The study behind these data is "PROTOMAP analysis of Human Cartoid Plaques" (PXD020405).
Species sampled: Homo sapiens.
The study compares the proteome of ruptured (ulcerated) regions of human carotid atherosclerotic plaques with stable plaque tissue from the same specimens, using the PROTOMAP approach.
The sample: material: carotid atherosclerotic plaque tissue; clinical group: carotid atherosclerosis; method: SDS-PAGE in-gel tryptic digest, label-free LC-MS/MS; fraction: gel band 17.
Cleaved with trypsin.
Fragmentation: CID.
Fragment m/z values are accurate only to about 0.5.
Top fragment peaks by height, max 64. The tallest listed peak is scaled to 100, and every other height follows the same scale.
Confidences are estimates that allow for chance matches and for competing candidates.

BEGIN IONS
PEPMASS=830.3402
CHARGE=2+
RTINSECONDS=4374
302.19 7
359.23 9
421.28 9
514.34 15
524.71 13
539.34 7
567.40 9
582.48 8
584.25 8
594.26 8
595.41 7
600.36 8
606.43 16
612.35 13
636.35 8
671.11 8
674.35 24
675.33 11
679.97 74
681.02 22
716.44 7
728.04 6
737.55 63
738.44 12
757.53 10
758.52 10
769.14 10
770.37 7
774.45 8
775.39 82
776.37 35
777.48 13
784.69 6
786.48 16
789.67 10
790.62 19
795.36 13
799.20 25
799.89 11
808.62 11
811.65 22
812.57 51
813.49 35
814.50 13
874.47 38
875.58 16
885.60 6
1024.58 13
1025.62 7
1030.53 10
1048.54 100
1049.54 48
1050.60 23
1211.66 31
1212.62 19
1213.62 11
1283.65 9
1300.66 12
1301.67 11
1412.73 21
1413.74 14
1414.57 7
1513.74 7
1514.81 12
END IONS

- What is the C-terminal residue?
  Lysine [K].

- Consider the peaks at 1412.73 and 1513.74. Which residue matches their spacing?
  The residue matching the gap of 101.01 is threonine (T), residue mass 101.05.

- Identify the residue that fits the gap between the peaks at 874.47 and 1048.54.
  The residue matching the gap of 174.07 is cysteine (C) with propionamide, residue mass 174.05.

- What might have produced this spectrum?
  {"GEDFYC(+71.04)VTC(+57.02)HETK": "90%"}

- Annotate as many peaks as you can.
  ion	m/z
y4	514.34
y5	674.35
y6	775.39
y7	874.47
y8	1048.54
y8++	524.71
y9	1211.66
y9++	606.43
y10++	679.97
y11++	737.55
b3	302.19
b5	612.35
b6	786.48
b7	885.60
b10	1283.65
b11	1412.73
b12	1513.74
y3-H2O	359.23
y8-H2O	1030.53
y10-H2O++	671.11
b5-H2O	594.26
a4	421.28
a5	584.25
y5 13C	675.33
y6 13C	776.37
y7 13C	875.58
y8 13C	1049.54
y9 13C	1212.62
b11 13C	1413.74

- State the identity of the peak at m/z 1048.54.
  Ion y8 is the peak at m/z 1048.54: the last 8 residues (CVTCHETK), charge 1+.